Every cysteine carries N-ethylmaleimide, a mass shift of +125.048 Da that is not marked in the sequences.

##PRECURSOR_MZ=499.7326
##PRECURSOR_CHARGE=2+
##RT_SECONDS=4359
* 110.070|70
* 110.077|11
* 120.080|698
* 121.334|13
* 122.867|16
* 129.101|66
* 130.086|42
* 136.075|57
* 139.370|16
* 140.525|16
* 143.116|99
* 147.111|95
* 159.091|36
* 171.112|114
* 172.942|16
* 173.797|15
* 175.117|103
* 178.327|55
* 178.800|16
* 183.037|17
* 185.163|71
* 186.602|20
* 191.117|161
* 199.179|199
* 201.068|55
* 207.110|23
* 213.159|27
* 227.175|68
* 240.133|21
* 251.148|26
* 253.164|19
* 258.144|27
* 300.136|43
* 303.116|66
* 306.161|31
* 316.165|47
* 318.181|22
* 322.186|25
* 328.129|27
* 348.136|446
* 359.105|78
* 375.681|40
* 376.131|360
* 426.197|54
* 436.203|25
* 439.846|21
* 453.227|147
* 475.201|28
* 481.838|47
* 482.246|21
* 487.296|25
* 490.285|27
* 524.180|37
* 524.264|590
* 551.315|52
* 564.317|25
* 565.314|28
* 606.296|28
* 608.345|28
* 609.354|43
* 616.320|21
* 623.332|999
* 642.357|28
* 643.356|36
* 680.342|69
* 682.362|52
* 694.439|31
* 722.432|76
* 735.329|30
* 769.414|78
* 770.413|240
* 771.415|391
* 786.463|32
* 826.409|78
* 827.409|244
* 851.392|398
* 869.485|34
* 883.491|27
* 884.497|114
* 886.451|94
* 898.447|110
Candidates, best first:
  FCVAFMR	very strong
Modifications: only the fixed ones | Calculated mass: 997.4514 Da | Precursor mass error: -0.7 ppm | Explained intensity: 50% | Order taken from the database: none
Ions assigned:
| m/z | ion |
|---|---|
| 120.080 | immonium F |
| 175.117 | y1 |
| 300.136 | internal CV-CO |
| 306.161 | y2 |
| 328.129 | internal CV |
| 348.136 | a2 |
| 376.131 | b2 |
| 426.197 | y6²⁺ |
| 436.203 | y3-NH3 |
| 453.227 | y3 |
| 475.201 | b3 |
| 524.264 | y4 |
| 623.332 | y5 |
| 851.392 | y6 |
Another precursor seems to contribute: LGFMSAFVK (2+, m/z 500.27): y1 147.111, b2 171.112, b3 318.181, y5 551.315, y6 682.362, y8 886.451

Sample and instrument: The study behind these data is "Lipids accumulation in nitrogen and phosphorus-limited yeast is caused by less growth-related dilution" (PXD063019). Organisms in this study: Yarrowia lipolytica and Rhodotorula toruloides. Experimental condition: strain: IFO0880; material: cells; method: label-free data-dependent acquisition, Orbitrap Fusion Lumos. Proteins were subjected to digestion with trypsin. Fragmentation | HCD.